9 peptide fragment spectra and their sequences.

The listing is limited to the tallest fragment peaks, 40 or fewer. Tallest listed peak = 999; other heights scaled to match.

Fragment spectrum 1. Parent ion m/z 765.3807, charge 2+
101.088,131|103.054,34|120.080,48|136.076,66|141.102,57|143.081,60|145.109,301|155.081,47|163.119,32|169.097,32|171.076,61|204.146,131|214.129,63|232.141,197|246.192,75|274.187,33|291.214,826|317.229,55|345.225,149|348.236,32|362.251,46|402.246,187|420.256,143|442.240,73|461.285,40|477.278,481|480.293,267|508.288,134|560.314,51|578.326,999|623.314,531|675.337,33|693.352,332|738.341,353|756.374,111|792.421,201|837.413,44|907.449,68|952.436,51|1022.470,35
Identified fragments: 291.214 is y1, 420.256 is y2, 477.278 is y3, 578.326 is y4, 693.352 is y5, 792.421 is y6, 907.449 is y7, 1022.470 is y8, 232.141 is b1, 345.225 is b2, 508.288 is b3, 623.314 is b4, 738.341 is b5, 837.413 is b6, 952.436 is b7, 274.187 is y1-NH3, 402.246 is y2-H2O, 560.314 is y4-H2O, 675.337 is y5-H2O, 204.146 is a1, 317.229 is a2, 480.293 is a3, 756.374 is precursor-H2O++, 136.076 is imm(Y), 145.109 is cleaved tag
Sequence: (itraq4)-SLYDDVDTGEK(itraq4)
Chance of being right: 0.99
Could also be: nothing close
Modified residues: an iTRAQ 4-plex tag on the N-terminus and an iTRAQ 4-plex tag on K11 | Molecular formula: C60[13C]6H104N14[15N]2O25 | Precursor error: -2.1 ppm | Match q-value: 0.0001 | Neutral mass: 1528.747 Da | Order not fixed by the main ion series: none

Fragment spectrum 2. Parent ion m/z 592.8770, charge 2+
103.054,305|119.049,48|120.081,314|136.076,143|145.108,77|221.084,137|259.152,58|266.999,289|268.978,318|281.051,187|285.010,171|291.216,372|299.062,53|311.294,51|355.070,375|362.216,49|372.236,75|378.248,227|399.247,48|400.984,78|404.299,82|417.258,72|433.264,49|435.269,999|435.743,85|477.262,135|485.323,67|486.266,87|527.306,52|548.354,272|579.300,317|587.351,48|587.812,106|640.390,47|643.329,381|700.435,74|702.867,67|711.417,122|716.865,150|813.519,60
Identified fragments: 587.351 is y5, 700.435 is y6, 813.519 is y7, 259.152 is b1, 372.236 is b2, 485.323 is b3, 145.108 is cleaved tag
Sequence: (itraq4)-NIIIALIDR
Chance of being right: 0.90
Could also be: nothing close
Modified residues: an iTRAQ 4-plex tag on the N-terminus | Molecular formula: C51[13C]3H97N14[15N]O14 | Precursor error: -1.3 ppm | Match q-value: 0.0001 | Neutral mass: 1183.739 Da | Order not fixed by the main ion series: A5-R9

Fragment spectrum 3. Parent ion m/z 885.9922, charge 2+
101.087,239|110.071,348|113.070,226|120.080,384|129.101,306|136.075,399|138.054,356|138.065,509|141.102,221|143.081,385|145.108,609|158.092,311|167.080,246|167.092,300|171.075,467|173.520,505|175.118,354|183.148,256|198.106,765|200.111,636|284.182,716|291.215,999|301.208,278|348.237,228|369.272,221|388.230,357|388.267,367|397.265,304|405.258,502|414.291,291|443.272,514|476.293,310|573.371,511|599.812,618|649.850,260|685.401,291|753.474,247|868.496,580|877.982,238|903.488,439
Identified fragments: 175.118 is y1, 573.371 is y5, 903.488 is y9, 301.208 is b1, 414.291 is b2, 753.474 is b5, 868.496 is b6, 599.812 is b10++, 158.092 is y1-NH3, 397.265 is b2-NH3, 145.108 is cleaved tag
Sequence: (itraq4)-RIPIEDGSGEVVLSR
Chance of being right: 0.90
Could also be: nothing close
Modified residues: an iTRAQ 4-plex tag on the N-terminus | Molecular formula: C73[13C]3H131N22[15N]O25 | Precursor error: -3.3 ppm | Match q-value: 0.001 | Neutral mass: 1769.970 Da | Order not fixed by the main ion series: P3-E5, G7-E10, V11-S14

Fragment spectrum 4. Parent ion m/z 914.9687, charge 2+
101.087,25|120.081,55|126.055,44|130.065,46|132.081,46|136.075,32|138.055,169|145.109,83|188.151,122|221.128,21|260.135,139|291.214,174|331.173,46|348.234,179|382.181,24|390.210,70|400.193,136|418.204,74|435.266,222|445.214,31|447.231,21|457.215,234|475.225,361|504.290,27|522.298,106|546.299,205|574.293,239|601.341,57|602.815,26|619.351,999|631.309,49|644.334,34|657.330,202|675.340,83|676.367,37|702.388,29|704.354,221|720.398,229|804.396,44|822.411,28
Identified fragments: 291.214 is y1, 348.234 is y2, 435.266 is y3, 522.298 is y4, 619.351 is y5, 720.398 is y6, 260.135 is b1, 331.173 is b2, 418.204 is b3, 475.225 is b4, 574.293 is b5, 675.340 is b6, 822.411 is b7, 504.290 is y4-H2O, 601.341 is y5-H2O, 702.388 is y6-H2O, 400.193 is b3-H2O, 457.215 is b4-H2O, 657.330 is b6-H2O, 804.396 is b7-H2O, 390.210 is a3, 447.231 is a4, 546.299 is a5, 120.081 is imm(F), 145.109 is cleaved tag
Sequence: (itraq4)-DASGVTFTWTPSSGK(itraq4)
Chance of being right: 0.99
Could also be: nothing close
Modified residues: an iTRAQ 4-plex tag on the N-terminus and an iTRAQ 4-plex tag on K15 | Molecular formula: C76[13C]6H125N19[15N]2O26 | Precursor error: -1.0 ppm | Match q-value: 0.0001 | Neutral mass: 1827.923 Da | Order not fixed by the main ion series: T8-W9

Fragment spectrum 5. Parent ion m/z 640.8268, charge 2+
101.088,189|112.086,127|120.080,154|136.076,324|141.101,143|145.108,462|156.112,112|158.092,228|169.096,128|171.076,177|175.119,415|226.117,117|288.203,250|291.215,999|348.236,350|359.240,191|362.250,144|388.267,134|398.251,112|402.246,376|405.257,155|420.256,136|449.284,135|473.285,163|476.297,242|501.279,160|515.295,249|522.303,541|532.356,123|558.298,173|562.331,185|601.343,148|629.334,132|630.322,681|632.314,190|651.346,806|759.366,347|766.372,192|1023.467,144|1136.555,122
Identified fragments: 175.119 is y1, 288.203 is y2, 359.240 is y3, 522.303 is y4, 651.346 is y5, 766.372 is y6, 1023.467 is y8, 515.295 is b3, 630.322 is b4, 759.366 is b5, 158.092 is y1-NH3, 632.314 is precursor-NH3++, 112.086 is imm(R-NH3), 136.076 is imm(Y), 145.108 is cleaved tag
Sequence: (itraq4)-LEQDEYALR
Chance of being right: 0.90
Could also be: nothing close
Modified residues: an iTRAQ 4-plex tag on the N-terminus | Molecular formula: C53[13C]3H89N14[15N]O19 | Precursor error: -10.9 ppm | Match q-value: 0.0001 | Neutral mass: 1279.639 Da | Order not fixed by the main ion series: E2-Q3

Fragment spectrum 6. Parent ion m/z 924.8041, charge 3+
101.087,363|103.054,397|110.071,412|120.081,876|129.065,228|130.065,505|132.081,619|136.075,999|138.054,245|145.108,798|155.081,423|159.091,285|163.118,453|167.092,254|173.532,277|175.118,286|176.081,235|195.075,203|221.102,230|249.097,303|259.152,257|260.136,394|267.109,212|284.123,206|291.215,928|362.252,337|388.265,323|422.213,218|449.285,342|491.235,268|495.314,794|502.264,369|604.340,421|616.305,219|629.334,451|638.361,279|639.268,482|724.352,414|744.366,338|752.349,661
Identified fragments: 175.118 is y1, 604.340 is y5, 495.314 is y7++, 638.361 is y10++, 259.152 is b1, 422.213 is b2, 639.268 is b4, 752.349 is b5, 724.352 is a5, 284.123 is PGE internal, 136.075 is imm(Y), 159.091 is imm(W), 145.108 is cleaved tag
Sequence: (itraq4)-NYC(cam)GLPGEYWLGNDK(itraq4)ISQLTR
Chance of being right: 0.90
Could also be: nothing close
Modified residues: an iTRAQ 4-plex tag on the N-terminus, carbamidomethylation on C3 and an iTRAQ 4-plex tag on K15 | Molecular formula: C118[13C]6H190N32[15N]2O36S | Precursor error: -1.4 ppm | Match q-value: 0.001 | Neutral mass: 2771.390 Da | Order not fixed by the main ion series: C3-G4, P6-L11, G12-D14, K15-I16, S17-T20

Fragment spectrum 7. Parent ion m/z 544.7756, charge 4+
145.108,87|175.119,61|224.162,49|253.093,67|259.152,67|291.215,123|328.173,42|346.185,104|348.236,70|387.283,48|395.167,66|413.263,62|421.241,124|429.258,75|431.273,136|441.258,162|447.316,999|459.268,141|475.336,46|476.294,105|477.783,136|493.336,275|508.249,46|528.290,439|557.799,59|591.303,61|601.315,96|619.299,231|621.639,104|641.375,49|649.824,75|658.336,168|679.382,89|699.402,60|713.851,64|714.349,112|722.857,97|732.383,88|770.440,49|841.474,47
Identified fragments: 175.119 is y1, 447.316 is y2, 224.162 is y2++, 699.402 is y4, 770.440 is y5, 841.474 is y6, 421.241 is y6++, 477.783 is y7++, 557.799 is y8++, 601.315 is y9++, 658.336 is y10++, 722.857 is y11++, 259.152 is b1, 346.185 is b2, 459.268 is b3, 619.299 is b4, 732.383 is b5, 649.824 is y10-NH3++, 713.851 is y11-H2O++, 714.349 is y11-NH3++, 328.173 is b2-H2O, 441.258 is b3-H2O, 431.273 is a3, 591.303 is a4, 253.093 is HD internal, 395.167 is AAHD internal, 145.108 is cleaved tag
Sequence: (itraq4)-NSLC(cam)IENSC(cam)IAAHDK(itraq4)R
Chance of being right: 0.99
Could also be: nothing close
Modified residues: an iTRAQ 4-plex tag on the N-terminus, carbamidomethylation on C4, carbamidomethylation on C9 and an iTRAQ 4-plex tag on K15 | Molecular formula: C83[13C]6H150N28[15N]2O29S2 | Precursor error: -1.6 ppm | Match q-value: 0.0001 | Neutral mass: 2175.073 Da | Order not fixed by the main ion series: H13-D14

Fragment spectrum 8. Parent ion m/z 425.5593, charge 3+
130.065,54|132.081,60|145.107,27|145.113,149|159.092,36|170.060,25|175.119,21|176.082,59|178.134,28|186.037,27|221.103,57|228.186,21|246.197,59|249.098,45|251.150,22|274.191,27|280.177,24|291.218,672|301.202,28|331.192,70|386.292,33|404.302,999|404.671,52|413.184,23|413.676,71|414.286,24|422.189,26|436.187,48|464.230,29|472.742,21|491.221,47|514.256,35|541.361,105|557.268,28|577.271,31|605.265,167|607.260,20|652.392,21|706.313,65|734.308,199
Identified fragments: 291.218 is y1, 404.302 is y2, 541.361 is y3, 472.742 is y6++, 331.192 is b1, 491.221 is b2, 605.265 is b3, 734.308 is b4, 436.187 is b5++, 274.191 is y1-NH3, 386.292 is y2-H2O, 652.392 is y4-H2O, 464.230 is y6-NH3++, 577.271 is a3, 706.313 is a4, 251.150 is HL internal, 159.092 is imm(W)
Sequence: (itraq4)-WC(cam)NEHLK(itraq4)
Chance of being right: 0.99
Could also be: nothing close
Modified residues: an iTRAQ 4-plex tag on the N-terminus, carbamidomethylation on C2 and an iTRAQ 4-plex tag on K7 | Molecular formula: C51[13C]6H87N15[15N]2O14S | Precursor error: +6.2 ppm | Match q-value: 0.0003 | Neutral mass: 1273.656 Da | Order not fixed by the main ion series: none

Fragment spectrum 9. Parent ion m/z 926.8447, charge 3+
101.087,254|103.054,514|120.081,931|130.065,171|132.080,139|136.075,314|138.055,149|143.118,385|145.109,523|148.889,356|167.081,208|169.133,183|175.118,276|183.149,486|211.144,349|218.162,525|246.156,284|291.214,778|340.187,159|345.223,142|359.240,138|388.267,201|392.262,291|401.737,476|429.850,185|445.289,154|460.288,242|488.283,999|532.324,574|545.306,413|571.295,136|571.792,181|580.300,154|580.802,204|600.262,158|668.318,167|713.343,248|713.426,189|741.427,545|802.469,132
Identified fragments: 175.118 is y1, 532.324 is y4, 802.469 is y6, 401.737 is y6++, 580.300 is y9++, 246.156 is b1, 359.240 is b2, 488.283 is b3, 545.306 is b4, 741.427 is b6, 571.295 is y9-H2O++, 571.792 is y9-NH3++, 218.162 is a1, 460.288 is a3, 713.426 is a6, 183.149 is PL-CO internal, 211.144 is PL internal, 340.187 is PLE internal, 120.081 is imm(F), 145.109 is cleaved tag, 580.802 is y9++ isotope
Sequence: (itraq4)-TLEGPVPLEVIVIDQNDNRPIFR
Chance of being right: 0.90
Could also be: nothing close
Modified residues: an iTRAQ 4-plex tag on the N-terminus | Molecular formula: C122[13C]3H204N33[15N]O37 | Precursor error: -2.7 ppm | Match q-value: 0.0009 | Neutral mass: 2777.512 Da | Order not fixed by the main ion series: P5-V6, P7-D14, Q15-D17, N18-R19, P20-F22

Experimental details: Organism(s): Homo sapiens. Pooled tissue disrupted in liquid nitrogen, lysed in 0.5% SDS/100 mM TEAB, BCA assay; serum pooled and depleted with MARS-14 column; iTRAQ labelling; LC-MS/MS on LTQ Orbitrap. Sample conditions: material: brain vessel tissue; groups in itraq mix: control and three intracranial aneurysm subgroups (pooled). Enzyme: trypsin. Spectra were acquired by HCD fragmentation; the instrument was LTQ Orbitrap.